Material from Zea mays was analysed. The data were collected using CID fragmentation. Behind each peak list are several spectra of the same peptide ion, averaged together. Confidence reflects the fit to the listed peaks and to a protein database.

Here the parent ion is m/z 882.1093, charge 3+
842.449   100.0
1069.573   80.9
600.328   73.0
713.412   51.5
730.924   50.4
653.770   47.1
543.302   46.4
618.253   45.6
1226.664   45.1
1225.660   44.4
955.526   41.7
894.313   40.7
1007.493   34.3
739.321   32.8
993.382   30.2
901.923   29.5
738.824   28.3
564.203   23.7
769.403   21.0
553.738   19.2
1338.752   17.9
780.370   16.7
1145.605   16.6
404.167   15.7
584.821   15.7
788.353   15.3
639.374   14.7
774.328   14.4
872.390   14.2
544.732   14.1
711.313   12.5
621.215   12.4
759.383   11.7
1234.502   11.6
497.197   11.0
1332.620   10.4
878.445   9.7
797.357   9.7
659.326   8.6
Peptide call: ASSSAC(+57.02)GSADVLEALGVNIELGPEGIK
Confidence: secure
Competing matches: none in contention
Elemental formula: C111H186N30O42S; Calculated mass: 2643.3062 Da; Intensity explained: 56%; Cleavages seen: 14 of 26; Residues the ladder does not order: A1-A5, S8-D10, L12-A14, P23-K27
Fragment matches: y8 (842.449), y10 (1069.573), y6 (600.328), y7 (713.412), y5 (543.302), y12 iso1 (1226.664), y12 (1225.660), y9 (955.526), b10 (894.313), b11 (993.382), b6 (564.203), y13 (1338.752), b5 (404.167), y11++ (584.821), b7 (621.215)